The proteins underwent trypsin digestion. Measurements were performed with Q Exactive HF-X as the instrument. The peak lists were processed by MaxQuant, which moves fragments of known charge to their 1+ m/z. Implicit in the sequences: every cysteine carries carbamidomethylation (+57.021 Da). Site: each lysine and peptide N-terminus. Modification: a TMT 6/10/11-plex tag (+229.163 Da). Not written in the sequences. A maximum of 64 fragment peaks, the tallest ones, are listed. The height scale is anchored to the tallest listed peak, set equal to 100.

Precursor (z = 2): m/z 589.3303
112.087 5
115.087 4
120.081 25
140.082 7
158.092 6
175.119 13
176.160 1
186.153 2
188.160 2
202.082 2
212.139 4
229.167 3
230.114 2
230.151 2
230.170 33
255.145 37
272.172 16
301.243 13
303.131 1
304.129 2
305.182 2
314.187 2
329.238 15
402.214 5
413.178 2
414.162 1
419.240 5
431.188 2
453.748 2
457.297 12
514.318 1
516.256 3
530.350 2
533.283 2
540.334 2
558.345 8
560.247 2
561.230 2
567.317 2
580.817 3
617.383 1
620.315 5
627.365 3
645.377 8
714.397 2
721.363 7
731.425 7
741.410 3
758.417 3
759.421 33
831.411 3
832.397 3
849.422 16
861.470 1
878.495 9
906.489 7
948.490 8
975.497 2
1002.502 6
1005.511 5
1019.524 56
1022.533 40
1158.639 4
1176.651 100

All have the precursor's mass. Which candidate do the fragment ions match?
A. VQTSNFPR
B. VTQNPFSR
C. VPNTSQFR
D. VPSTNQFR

A, i.e. VQTSNFPR.

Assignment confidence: secure, 99%
Annotated peaks: 112.087 [imm. R-NH3], 120.081 [imm. F], 158.092 [y1-NH3], 175.119 [y1], 202.082 [int(SN)], 230.114 [int(QT)], 230.170 [intact tag], 255.145 [y2-NH3], 272.172 [y2], 301.243 [a1], 303.131 [int(TSN)], 329.238 [b1], 402.214 [y3-NH3], 419.240 [y3], 431.188 [int(QTSN)], 457.297 [b2], 516.256 [y4-NH3], 530.350 [a3], 533.283 [y4], 540.334 [b3-H2O], 558.345 [b3], 580.817 [parent-NH3^2+], 617.383 [a4], 620.315 [y5], 627.365 [b4-H2O], 645.377 [b4], 721.363 [y6], 731.425 [a5], 741.410 [b5-H2O], 759.421 [b5], 831.411 [y7-H2O], 832.397 [y7-NH3], 849.422 [y7], 878.495 [a6], 906.489 [b6]